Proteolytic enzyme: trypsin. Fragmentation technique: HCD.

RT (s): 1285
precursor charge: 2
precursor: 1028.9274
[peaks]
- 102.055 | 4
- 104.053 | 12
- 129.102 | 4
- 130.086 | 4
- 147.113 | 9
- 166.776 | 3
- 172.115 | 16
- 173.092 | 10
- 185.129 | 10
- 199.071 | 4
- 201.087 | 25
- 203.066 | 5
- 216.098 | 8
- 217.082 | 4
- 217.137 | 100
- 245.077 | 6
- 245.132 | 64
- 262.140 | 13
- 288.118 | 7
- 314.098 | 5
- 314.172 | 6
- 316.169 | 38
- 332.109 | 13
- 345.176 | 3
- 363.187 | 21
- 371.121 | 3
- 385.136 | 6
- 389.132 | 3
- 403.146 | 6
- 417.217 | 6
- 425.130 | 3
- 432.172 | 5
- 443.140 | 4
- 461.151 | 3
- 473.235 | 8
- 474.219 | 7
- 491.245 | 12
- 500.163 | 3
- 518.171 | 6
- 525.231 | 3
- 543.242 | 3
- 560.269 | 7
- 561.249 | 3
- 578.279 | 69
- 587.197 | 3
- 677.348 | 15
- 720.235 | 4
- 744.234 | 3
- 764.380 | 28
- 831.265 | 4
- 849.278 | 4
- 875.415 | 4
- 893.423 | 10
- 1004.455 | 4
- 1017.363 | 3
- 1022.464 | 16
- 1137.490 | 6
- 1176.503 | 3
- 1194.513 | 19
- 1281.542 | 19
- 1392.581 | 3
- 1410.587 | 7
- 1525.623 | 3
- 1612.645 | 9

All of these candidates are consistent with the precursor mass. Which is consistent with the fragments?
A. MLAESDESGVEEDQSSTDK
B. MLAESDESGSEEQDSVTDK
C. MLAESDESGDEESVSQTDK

C fits best. The matched b and y ions number 11 for A, 11 for B and 17 for C.

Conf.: secure
Peaks accounted for: 217.137 (a2), 578.279 (y5), 245.132 (b2), 316.169 (b3), 764.380 (y7), 201.087 (AE internal), 363.187 (y3), 1194.513 (y11), 1281.542 (y12), 1022.464 (y9), 677.348 (y6), 262.140 (y2), 332.109 (ESD internal), 104.053 (immonium M), 491.245 (y4), 185.129 (LA internal), 893.423 (y8), 173.092 (AE-CO internal), 1612.645 (y15), 147.113 (y1), 473.235 (y4-H2O), 216.098 (SQ internal), 1410.587 (y13), 474.219 (y4-NH3), 560.269 (y5-H2O), 288.118 (AES internal), 403.146 (AESD internal), 245.077 (DE internal), 314.172 (LAE internal), 1137.490 (y10), 203.066 (SD internal), 432.172 (SQTD internal), 314.098 (ESD-H2O internal), 129.102 (y1-H2O), 1004.455 (y9-H2O), 217.082 (ES internal), 102.055 (immonium E), 130.086 (y1-NH3), 199.071 (ES-H2O internal), 875.415 (y8-H2O), 1525.623 (y14), 389.132 (DESG internal), 461.151 (ESDE internal), 345.176 (y3-H2O), 561.249 (y5-NH3), 1176.503 (y11-H2O), 1392.581 (y13-H2O)